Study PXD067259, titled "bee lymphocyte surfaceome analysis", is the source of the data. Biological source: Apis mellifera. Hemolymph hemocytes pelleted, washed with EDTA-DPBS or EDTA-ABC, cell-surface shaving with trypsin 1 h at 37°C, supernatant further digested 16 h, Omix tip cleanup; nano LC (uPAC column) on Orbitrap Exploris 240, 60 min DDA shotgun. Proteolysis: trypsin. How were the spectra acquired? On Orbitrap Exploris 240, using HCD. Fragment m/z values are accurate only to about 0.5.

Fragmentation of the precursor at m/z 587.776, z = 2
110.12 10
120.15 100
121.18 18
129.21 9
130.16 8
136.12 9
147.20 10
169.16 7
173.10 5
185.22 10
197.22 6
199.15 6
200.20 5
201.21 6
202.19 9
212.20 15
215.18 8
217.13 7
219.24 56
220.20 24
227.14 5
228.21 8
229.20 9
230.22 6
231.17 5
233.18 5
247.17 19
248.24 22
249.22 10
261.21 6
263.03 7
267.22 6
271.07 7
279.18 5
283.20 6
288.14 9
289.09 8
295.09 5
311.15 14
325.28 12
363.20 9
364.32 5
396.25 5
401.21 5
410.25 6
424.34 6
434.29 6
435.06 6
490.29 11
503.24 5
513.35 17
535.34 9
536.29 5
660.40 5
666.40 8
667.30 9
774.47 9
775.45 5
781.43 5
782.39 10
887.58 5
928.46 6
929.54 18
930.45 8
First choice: VFFDMTADTK
Reliability: very strong
PTMs: none
Formula: C53H79N11O17S
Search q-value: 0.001
Source protein: Peptidyl-prolyl cis-trans isomerase (409890, A0A7M7R6M6)
Observed mass: 1173.537 Da
Peak assignments:
y1 +K 147.20
y2 +T 248.24
y3 +D 363.20
y4 +A 434.29
y5 +T 535.34
y6 +M 666.40
y7 +D 781.43
y8 +F 928.46
b2 +VF 247.17
y1-H2O 129.21
b2-H2O 229.20
a2 219.24
imm F 120.15